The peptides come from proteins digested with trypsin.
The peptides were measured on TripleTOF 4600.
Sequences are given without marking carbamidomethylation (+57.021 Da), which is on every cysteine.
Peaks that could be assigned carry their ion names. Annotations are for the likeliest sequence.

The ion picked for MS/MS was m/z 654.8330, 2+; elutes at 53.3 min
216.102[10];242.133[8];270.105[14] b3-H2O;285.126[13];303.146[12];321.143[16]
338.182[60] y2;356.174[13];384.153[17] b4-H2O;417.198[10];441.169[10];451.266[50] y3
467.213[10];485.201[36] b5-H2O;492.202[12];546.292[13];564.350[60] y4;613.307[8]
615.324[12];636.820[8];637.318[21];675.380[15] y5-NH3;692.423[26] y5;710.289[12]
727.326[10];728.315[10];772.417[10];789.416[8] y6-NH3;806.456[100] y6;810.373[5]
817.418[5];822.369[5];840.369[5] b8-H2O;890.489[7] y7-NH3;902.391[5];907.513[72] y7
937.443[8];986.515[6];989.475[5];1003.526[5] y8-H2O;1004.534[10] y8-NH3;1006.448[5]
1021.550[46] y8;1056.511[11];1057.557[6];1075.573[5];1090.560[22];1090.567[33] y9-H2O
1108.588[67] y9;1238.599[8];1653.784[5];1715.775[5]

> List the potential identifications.
EASNTNQILYR (confidence 99%)